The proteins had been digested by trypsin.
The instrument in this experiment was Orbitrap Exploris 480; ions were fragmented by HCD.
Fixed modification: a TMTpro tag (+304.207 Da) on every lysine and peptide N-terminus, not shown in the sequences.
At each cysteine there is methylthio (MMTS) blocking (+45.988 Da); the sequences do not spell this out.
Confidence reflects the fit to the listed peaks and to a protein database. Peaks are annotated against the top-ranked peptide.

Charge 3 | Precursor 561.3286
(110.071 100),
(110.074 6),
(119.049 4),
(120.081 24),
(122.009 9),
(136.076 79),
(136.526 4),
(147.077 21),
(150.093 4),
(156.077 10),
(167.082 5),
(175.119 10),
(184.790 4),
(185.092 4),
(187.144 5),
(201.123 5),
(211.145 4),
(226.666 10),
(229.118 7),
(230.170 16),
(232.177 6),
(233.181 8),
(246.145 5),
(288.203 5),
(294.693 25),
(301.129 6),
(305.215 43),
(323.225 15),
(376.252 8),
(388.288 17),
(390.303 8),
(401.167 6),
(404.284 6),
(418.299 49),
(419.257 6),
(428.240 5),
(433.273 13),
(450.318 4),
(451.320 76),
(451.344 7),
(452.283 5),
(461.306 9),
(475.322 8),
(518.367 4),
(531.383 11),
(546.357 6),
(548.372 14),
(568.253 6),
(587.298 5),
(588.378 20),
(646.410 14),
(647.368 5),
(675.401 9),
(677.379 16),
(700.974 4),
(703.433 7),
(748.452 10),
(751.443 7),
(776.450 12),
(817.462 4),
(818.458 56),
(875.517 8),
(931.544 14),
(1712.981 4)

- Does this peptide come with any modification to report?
  Negative.

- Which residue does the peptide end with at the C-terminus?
  Lysine [K].

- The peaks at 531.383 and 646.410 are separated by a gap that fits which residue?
  A residue mass of 115.027, that of aspartate (D), matches the observed gap of 115.027.

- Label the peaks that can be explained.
  451.320 y1, 588.378 y2, 294.693 y2^2, 751.443 y3, 418.299 b1, 531.383 b2, 646.410 b3, 703.433 b4, 818.458 b5, 931.544 b6, 390.303 a1, 201.123 int. LD-28, 229.118 int. LD, 301.129 int. YH, 401.167 int. LDGD, 110.071 imm(H), 136.076 imm(Y), 305.215 tag ion

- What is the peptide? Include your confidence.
  ILDGDLYHK (prob. 99%)